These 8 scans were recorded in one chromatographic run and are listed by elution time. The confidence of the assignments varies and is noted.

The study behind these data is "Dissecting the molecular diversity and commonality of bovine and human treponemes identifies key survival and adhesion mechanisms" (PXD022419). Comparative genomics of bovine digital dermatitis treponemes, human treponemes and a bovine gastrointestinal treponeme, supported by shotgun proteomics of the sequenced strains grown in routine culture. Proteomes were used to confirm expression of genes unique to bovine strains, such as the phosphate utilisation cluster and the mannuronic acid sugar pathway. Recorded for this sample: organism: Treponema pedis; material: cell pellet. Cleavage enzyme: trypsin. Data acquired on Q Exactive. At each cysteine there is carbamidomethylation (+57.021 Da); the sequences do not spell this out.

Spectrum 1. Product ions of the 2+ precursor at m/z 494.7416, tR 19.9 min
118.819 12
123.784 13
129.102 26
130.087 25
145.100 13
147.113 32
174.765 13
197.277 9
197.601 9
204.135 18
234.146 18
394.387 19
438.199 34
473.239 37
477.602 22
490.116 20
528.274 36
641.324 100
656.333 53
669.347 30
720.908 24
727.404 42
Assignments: no assignments
Rank 1: no reliable match

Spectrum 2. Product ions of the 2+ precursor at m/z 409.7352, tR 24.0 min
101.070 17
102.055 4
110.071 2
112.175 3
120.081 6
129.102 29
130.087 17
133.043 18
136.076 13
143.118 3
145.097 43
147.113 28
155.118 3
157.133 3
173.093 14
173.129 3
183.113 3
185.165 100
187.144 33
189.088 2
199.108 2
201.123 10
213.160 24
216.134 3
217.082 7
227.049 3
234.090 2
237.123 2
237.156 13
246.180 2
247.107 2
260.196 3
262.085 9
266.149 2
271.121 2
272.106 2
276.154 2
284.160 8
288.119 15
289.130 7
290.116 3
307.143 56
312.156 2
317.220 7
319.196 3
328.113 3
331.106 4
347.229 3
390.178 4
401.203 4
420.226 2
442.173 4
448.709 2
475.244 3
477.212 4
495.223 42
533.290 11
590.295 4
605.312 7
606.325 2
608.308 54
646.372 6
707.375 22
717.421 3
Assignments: 147.113 y1; 246.180 y2; 347.229 y3; 533.290 y5; 646.372 y6; 173.093 b2; 401.203 b4; 129.102 y1-18; 130.087 y1-17; 201.123 y4-17(2+); 145.097 a2
Rank 1: ATLDATVK (confidence 85%)

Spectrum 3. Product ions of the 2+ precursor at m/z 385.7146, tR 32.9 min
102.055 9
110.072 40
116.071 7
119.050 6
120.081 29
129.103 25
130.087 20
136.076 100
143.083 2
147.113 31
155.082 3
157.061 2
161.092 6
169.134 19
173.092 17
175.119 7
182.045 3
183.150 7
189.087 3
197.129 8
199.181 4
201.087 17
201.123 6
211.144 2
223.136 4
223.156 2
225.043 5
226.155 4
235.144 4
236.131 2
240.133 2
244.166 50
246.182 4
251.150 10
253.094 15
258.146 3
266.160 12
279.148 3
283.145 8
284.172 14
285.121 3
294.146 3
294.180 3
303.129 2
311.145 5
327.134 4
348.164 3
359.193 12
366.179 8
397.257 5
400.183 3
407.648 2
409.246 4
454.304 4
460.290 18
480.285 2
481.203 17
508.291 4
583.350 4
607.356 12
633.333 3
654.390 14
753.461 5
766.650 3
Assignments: no assignments
Rank 1: no peptide assigned
A peptide near this m/z would explain some peaks: TSNPVASVLHK, charge 3, m/z 384.88; its peaks: 147.113 y1; 189.087 b2; 284.172 y2; 303.129 b3; 397.257 y3; 400.183 b4; 654.390 y6; 753.461 y7

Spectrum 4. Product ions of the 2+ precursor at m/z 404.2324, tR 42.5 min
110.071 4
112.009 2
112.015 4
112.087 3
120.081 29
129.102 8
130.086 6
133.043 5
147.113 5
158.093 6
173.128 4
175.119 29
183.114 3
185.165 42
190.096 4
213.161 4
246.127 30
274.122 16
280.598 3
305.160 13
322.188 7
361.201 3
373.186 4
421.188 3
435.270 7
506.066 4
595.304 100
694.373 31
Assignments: no assignments
Rank 1: no reliable match

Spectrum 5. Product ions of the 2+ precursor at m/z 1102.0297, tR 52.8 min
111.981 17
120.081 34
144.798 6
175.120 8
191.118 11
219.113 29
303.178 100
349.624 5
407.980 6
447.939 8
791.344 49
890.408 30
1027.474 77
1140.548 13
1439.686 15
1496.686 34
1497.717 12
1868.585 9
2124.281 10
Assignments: 175.120 y1; 303.178 y2; 791.344 y7; 890.408 y8; 1027.474 y9; 1140.548 y10; 1439.686 y13; 1496.686 y14; 219.113 b2; 191.118 a2; 120.081 immonium F
Rank 1: FALDSATGPMALHVGANMDQR at M+1 (confidence 90%)

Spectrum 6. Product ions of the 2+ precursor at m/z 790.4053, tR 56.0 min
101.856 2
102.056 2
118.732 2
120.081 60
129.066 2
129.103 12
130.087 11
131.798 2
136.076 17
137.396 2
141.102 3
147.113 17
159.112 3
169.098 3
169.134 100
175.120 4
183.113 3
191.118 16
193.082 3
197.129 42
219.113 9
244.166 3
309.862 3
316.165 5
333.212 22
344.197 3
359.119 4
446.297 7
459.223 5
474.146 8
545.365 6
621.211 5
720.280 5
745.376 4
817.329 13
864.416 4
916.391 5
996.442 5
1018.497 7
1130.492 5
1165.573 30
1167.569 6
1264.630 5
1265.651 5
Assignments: no assignments
Rank 1: no reliable match

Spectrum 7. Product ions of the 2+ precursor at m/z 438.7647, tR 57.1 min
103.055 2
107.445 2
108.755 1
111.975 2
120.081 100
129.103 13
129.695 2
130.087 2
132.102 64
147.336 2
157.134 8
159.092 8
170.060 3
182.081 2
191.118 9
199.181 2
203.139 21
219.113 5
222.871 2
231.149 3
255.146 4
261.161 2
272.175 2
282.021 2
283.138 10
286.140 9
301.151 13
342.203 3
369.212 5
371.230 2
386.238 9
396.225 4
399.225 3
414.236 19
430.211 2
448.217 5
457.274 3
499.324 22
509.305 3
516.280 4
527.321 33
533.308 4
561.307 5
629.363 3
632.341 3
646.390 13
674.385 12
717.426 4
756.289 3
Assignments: no assignments
Rank 1: unknown

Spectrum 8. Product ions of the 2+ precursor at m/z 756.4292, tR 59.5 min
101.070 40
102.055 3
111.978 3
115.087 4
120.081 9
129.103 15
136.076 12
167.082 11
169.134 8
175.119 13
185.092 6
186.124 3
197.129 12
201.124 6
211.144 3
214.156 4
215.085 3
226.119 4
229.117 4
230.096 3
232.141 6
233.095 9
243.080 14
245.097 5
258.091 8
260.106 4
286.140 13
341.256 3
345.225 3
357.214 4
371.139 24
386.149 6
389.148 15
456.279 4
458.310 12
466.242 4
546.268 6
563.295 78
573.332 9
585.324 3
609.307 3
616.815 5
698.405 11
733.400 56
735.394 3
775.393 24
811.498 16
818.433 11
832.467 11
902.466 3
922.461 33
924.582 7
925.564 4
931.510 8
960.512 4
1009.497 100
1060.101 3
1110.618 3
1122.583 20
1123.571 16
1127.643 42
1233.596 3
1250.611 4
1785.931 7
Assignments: 175.119 y1; 345.225 y3; 818.433 y8; 1127.643 y11; 229.117 b2; 286.140 b3; 1110.618 y11-17; 201.124 a2; 102.055 immonium E
Rank 1: IDGVPVLGSISEAVR (confidence 80%)
Further peaks fit a co-eluting peptide: EMQISFSDDILGR, charge 2, m/z 755.87; its peaks: 232.141 y2; 389.148 b3; 458.310 y4; 573.332 y5; 775.393 y7; 922.461 y8; 1009.497 y9; 1122.583 y10